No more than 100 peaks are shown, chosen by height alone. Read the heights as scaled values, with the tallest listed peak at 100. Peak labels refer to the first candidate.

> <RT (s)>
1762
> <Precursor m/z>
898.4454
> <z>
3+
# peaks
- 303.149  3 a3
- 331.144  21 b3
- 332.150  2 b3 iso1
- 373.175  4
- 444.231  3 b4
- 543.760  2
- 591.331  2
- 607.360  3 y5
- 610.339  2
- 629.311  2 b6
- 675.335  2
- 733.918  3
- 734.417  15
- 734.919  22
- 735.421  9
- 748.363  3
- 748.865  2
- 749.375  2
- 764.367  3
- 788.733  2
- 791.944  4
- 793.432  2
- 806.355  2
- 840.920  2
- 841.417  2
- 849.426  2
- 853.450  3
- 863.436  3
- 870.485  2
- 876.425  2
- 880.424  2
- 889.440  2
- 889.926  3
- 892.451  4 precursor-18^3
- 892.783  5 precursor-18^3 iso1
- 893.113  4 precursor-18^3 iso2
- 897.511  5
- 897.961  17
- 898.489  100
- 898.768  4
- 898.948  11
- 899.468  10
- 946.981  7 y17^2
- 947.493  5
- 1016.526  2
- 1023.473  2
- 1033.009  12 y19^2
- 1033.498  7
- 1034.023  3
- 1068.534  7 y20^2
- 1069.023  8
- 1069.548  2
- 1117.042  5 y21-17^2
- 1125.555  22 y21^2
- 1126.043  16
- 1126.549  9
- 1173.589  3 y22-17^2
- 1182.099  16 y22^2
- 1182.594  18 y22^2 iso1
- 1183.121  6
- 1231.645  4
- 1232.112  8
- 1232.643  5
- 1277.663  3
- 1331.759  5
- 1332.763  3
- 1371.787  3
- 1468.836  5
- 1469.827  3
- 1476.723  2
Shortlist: {"C[+57.0215]AVINAGDGTHEHPSQALLDAFTLR": "90%"}
Modified residues: carbamidomethylation on C1; Calculated monoisotopic mass: 2692.3027 Da; Error: +4.3 ppm; Residues whose order the peaks leave open: C1-V3, G7-D8, G9-D20, A21-R25

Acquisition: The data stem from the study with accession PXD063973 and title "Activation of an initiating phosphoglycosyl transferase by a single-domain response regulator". Sample: Myxococcus xanthus DK 1622. Sample details: strain: DK1622 background; material: cells. Cleaved with trypsin. MS/MS on Orbitrap Exploris 480, fragmentation by HCD.